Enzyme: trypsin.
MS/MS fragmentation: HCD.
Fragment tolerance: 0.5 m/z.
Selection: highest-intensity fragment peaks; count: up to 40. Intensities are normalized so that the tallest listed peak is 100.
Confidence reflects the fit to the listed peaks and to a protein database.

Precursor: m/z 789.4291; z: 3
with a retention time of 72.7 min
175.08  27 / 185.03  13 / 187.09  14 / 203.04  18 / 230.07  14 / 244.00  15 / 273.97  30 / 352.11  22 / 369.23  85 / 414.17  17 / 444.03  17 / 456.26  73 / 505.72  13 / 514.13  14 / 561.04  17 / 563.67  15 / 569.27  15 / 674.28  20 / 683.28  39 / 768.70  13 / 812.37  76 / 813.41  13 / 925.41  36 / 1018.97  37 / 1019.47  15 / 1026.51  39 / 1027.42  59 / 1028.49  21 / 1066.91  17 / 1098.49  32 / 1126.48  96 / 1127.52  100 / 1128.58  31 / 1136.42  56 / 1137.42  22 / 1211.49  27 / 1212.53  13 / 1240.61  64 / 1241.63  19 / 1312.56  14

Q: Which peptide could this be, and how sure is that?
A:
1. DTLTSRPAQGVITTLENISPPR (confidence 99%)

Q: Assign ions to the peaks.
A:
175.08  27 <y1> / 185.03  13 <y3²⁺> / 187.09  14 <unknown> / 203.04  18 <unknown> / 230.07  14 <unknown> / 244.00  15 <unknown> / 273.97  30 <unknown> / 352.11  22 <y3-NH3> / 369.23  85 <y3> / 414.17  17 <unknown> / 444.03  17 <unknown> / 456.26  73 <y4> / 505.72  13 <unknown> / 514.13  14 <b10²⁺ or y9²⁺> / 561.04  17 <unknown> / 563.67  15 <b11²⁺> / 569.27  15 <y5> / 674.28  20 <b6> / 683.28  39 <y6> / 768.70  13 <unknown> / 812.37  76 <y7> / 813.41  13 <y7+i> / 925.41  36 <y8> / 1018.97  37 <y19²⁺> / 1019.47  15 <unknown> / 1026.51  39 <y9> / 1027.42  59 <b10> / 1028.49  21 <b10+i> / 1066.91  17 <unknown> / 1098.49  32 <unknown> / 1126.48  96 <b11> / 1127.52  100 <y10> / 1128.58  31 <y10+i> / 1136.42  56 <unknown> / 1137.42  22 <unknown> / 1211.49  27 <unknown> / 1212.53  13 <unknown> / 1240.61  64 <y11> / 1241.63  19 <y11+i> / 1312.56  14 <unknown>

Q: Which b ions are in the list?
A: b6, b10 and b11.